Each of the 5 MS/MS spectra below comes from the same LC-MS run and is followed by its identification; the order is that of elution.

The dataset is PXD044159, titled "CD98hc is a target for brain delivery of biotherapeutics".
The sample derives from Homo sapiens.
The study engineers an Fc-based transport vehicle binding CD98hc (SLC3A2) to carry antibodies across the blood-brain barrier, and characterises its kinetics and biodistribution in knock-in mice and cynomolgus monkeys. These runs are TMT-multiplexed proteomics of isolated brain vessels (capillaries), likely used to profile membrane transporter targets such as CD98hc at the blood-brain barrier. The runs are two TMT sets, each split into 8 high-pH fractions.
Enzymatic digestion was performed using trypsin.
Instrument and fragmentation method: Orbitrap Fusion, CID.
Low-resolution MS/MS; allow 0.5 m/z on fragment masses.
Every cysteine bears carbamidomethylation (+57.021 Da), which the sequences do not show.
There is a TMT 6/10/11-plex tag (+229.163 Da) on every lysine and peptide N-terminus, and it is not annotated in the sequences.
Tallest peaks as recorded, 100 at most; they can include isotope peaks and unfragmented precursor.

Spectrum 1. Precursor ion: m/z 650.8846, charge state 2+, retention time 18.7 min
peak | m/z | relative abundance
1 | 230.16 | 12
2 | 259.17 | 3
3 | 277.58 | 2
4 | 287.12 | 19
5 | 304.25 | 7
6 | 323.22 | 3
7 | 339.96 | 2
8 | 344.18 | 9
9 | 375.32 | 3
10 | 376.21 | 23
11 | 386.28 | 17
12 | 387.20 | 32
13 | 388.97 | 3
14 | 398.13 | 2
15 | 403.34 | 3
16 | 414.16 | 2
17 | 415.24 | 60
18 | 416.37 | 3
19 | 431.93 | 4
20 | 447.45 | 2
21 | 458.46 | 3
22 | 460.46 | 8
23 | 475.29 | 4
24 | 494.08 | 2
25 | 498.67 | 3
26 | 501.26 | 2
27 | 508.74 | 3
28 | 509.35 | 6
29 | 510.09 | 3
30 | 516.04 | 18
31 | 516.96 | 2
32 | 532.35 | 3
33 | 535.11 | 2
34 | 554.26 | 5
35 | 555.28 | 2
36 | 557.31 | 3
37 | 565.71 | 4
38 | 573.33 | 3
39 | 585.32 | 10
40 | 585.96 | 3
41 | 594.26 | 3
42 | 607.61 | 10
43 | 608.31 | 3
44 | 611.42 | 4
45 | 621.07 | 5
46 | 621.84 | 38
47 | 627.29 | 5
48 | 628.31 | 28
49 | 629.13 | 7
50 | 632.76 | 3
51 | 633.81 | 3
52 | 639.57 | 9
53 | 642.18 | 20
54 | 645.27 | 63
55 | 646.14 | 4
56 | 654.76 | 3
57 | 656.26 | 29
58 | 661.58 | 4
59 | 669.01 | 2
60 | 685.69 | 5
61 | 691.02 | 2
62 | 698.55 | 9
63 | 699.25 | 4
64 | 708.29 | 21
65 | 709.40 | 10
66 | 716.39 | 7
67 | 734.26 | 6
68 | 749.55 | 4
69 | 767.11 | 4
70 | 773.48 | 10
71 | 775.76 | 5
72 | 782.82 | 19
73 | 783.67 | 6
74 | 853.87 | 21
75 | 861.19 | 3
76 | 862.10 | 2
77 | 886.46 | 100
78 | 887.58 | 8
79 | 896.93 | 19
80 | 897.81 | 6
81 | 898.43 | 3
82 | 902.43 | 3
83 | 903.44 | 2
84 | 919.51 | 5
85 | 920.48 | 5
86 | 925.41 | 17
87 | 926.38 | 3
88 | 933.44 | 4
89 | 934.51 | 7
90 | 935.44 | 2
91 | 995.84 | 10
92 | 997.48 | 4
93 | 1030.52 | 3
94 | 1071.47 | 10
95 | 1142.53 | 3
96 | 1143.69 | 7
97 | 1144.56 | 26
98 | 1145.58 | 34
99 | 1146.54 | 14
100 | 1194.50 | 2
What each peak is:
376.21: y1 +K
475.29: y2 +V
532.35: y3 +G
645.27: y4 +P(ox)
716.39: y5 +A
773.48: y6 +G
886.46: y7 +P(ox)
287.12: b1 +G
415.24: b2 +Q
585.32: b4 +P(ox)G
656.26: b5 +A
925.41: b8 +P(ox)GV
997.48: y8-NH3
398.13: b2-NH3
259.17: a1
387.20: a2
557.31: a4
628.31: y4-NH3 or a5
416.37: b2 M+1
646.14: y4 M+1
887.58: y7 M+1
926.38: b8 M+1
Likeliest peptide: GQP(ox)GAP(ox)GVK
Estimated confidence: strong

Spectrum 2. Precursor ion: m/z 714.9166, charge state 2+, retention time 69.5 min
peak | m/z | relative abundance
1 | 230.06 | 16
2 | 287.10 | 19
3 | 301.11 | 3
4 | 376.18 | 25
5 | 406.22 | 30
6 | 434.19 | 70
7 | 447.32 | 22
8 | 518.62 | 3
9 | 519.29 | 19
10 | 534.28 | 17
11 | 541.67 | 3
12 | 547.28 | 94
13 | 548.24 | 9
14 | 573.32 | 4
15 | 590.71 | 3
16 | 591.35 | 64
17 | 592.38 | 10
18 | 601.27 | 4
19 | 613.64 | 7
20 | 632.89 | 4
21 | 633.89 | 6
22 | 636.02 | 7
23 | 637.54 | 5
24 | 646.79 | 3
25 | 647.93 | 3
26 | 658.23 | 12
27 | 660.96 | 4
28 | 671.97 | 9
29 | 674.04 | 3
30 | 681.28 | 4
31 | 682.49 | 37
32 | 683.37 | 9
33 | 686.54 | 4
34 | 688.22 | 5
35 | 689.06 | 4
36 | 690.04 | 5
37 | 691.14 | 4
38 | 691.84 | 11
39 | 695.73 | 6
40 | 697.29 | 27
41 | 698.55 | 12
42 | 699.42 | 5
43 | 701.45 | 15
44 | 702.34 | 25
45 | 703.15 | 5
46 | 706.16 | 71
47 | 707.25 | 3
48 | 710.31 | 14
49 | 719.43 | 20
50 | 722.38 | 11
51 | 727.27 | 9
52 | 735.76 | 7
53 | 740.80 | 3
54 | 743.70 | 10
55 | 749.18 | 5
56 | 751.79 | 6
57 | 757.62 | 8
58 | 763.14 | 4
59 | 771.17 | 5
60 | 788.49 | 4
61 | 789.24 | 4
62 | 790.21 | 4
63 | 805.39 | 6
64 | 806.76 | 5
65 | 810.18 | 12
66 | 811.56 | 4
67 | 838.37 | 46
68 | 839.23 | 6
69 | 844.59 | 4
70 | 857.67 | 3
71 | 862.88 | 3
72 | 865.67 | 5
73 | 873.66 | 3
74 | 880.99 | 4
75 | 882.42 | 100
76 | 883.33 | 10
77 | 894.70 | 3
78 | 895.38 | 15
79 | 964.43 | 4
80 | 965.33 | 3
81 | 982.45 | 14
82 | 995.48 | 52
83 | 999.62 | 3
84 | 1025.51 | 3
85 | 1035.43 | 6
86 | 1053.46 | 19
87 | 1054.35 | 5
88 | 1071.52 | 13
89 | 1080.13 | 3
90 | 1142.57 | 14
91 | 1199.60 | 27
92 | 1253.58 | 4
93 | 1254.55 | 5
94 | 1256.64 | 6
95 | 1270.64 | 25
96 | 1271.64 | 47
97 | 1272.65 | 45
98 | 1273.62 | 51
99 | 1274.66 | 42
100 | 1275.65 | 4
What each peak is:
376.18: y1 +K
447.32: y2 +A
534.28: y3 +S
591.35: y4 +G
719.43: y5 +Q
882.42: y6 +Y
995.48: y7 +I
1142.57: y8 +F
287.10: b1 +G
434.19: b2 +F
547.28: b3 +I
710.31: b4 +Y
838.37: b5 +Q
895.38: b6 +G
982.45: b7 +S
1053.46: b8 +A
573.32: y4-H2O
702.34: y5-NH3
964.43: b7-H2O
1035.43: b8-H2O
406.22: a2
519.29: a3
1025.51: a8
706.16: precursor-H2O 2+
548.24: b3 M+1
592.38: y4 M+1
703.15: y5-NH3 M+1
839.23: b5 M+1
883.33: y6 M+1
1054.35: b8 M+1
Likeliest peptide: GFIYQGSAK
Estimated confidence: very strong

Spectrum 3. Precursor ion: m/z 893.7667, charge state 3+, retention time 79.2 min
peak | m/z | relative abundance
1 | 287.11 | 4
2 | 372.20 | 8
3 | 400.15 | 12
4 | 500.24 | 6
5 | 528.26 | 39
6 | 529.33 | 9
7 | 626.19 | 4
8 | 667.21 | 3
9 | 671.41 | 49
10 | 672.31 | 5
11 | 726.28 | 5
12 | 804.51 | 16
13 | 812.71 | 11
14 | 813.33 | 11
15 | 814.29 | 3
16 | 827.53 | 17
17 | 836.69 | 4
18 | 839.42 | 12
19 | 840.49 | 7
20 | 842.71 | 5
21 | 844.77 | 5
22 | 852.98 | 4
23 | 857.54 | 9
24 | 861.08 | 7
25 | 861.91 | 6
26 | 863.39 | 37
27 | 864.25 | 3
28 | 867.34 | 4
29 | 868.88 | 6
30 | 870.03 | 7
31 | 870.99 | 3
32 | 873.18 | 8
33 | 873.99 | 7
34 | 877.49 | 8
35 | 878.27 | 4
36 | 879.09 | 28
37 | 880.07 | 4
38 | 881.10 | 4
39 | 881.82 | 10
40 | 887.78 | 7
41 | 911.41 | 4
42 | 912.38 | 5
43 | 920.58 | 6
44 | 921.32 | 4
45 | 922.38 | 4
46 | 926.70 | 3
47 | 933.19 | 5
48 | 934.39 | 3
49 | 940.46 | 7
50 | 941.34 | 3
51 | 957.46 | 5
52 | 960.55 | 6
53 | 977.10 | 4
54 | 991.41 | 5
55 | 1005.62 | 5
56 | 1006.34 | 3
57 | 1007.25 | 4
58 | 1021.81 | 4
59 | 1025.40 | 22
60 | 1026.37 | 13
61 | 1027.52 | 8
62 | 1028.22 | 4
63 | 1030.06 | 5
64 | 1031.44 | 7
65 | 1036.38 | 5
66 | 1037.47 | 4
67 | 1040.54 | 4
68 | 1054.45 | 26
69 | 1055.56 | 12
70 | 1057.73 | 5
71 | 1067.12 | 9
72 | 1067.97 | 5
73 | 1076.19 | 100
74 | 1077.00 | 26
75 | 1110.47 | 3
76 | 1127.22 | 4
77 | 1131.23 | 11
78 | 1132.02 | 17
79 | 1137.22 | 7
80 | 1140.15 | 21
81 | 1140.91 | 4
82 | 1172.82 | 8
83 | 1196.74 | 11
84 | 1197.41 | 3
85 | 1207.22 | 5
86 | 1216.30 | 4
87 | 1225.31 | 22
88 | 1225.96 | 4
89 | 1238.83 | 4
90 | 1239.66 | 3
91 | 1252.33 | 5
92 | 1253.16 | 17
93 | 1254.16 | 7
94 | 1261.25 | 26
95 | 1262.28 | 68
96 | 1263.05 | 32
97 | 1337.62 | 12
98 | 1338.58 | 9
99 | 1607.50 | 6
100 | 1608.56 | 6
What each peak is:
667.21: y5
1025.40: y8 +PNF
671.41: y10 2+ +CR
812.71: y13 2+ +PGE
1076.19: y18 2+
1140.15: y19 2+ +Q
1196.74: y20 2+ +L
287.11: b1 +G
400.15: b2 +L
528.26: b3 +Q
726.28: b5 +PT
839.42: b6 +L
940.46: b7 +T
1054.45: b8 +N
1337.62: b11 +PGE
827.53: b13 2+ +CR
1067.12: y18-H2O 2+
372.20: a2
500.24: a3
529.33: b3 M+1
840.49: b6 M+1
941.34: b7 M+1
1026.37: y8 M+1
1055.56: b8 M+1
1338.58: b11 M+1
Likeliest peptide: GLQPTLTNPGECRPNFTCACR at M+1
Estimated confidence: very strong

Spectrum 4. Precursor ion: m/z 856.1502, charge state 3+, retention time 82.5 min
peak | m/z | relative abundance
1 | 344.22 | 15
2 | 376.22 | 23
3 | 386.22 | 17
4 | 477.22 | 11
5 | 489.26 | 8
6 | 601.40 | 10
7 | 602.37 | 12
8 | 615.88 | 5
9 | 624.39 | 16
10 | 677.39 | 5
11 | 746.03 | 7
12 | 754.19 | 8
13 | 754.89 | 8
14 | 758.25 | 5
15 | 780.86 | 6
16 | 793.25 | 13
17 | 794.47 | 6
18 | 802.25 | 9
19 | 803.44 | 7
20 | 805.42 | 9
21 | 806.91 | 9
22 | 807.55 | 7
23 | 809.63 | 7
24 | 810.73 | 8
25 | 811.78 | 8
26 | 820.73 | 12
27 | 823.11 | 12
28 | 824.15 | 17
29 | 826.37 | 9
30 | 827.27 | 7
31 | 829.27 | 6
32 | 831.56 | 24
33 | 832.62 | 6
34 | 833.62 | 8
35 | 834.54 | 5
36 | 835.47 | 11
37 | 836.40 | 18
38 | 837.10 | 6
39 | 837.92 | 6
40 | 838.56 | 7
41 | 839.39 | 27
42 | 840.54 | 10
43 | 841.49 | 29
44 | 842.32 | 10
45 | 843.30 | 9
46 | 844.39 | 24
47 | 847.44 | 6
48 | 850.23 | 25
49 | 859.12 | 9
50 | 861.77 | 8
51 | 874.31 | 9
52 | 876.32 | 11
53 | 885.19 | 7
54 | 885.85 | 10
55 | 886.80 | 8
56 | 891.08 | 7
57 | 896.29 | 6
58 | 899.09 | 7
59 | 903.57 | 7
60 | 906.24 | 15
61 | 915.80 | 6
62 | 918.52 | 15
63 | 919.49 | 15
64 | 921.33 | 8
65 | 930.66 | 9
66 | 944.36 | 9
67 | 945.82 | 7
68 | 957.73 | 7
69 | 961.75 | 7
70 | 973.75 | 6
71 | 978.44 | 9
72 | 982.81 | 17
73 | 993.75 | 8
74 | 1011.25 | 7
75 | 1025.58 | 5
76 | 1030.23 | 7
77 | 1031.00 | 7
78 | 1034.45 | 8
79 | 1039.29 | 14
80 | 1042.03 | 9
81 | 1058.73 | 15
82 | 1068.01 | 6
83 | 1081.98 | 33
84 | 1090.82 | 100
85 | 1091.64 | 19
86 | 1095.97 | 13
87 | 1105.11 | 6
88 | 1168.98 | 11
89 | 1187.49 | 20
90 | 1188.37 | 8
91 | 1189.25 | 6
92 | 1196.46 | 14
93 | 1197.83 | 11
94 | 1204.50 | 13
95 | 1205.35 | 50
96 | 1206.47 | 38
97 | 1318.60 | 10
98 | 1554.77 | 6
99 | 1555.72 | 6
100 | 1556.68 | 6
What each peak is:
376.22: y1 +K
489.26: y2 +I
602.37: y3 +L
944.36: y6 +TLQ
1058.73: y7 +N
1187.49: y8 +E
1318.60: y9 +M
838.56: y14 2+
993.75: y17 2+ +GRP
1042.03: y18 2+ +P
1090.82: y19 2+ +P
386.22: b1 +R
624.39: b11 2+
861.77: b15 2+
918.52: b16 2+ +L
982.81: b17 2+ +Q
1039.29: b18 2+ +L
1095.97: b19 2+ +I
1081.98: y19-H2O 2+ or y19-NH3 2+
1188.37: y8 M+1
Likeliest peptide: RPPGRPGGGGEMENTLQLIK at M+1
Estimated confidence: very strong

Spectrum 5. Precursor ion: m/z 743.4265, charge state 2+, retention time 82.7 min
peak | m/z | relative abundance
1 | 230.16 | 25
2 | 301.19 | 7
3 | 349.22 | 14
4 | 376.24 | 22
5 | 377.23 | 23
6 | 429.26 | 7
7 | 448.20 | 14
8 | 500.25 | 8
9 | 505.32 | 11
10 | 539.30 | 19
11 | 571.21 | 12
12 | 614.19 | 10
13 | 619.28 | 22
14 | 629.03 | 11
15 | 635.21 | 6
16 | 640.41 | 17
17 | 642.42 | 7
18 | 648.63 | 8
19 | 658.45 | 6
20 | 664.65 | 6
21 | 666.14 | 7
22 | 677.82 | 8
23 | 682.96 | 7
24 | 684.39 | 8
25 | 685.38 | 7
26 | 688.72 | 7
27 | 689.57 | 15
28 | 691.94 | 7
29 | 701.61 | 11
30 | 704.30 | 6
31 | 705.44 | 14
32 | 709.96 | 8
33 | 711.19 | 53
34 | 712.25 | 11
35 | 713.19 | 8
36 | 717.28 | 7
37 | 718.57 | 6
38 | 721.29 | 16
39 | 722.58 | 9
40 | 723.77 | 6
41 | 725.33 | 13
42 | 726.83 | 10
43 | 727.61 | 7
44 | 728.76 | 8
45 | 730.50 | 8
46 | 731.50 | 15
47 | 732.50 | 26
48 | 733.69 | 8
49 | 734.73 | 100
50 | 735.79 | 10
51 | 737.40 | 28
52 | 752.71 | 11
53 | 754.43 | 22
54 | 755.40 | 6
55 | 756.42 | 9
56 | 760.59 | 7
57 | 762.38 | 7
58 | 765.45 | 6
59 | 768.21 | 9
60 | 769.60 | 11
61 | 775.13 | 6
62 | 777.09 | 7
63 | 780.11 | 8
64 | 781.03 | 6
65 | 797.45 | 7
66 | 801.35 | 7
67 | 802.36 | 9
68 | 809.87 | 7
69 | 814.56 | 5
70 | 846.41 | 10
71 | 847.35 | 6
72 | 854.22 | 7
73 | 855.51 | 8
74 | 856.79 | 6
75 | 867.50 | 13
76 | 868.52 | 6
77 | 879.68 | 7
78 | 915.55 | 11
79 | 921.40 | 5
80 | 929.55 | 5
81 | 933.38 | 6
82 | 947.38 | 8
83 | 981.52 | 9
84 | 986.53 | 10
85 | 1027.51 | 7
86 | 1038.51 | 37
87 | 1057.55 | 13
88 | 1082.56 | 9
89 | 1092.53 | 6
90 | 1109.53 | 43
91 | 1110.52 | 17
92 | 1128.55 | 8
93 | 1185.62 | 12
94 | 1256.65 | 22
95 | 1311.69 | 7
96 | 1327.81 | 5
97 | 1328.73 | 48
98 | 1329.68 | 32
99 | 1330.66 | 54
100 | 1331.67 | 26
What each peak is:
376.24: y1 +K
539.30: y2 +Y
640.41: y3 +T
754.43: y4 +N
867.50: y5 +L
981.52: y6 +N
1038.51: y7 +G
1109.53: y8 +A
377.23: b1 +F
448.20: b2 +A
505.32: b3 +G
619.28: b4 +N
732.50: b5 +L
846.41: b6 +N
947.38: b7 +T
737.40: y4-NH3
929.55: b7-H2O
349.22: a1
1082.56: a8
734.73: precursor-H2O 2+
733.69: b5 M+1
755.40: y4 M+1
847.35: b6 M+1
868.52: y5 M+1
Likeliest peptide: FAGNLNTYK
Estimated confidence: very strong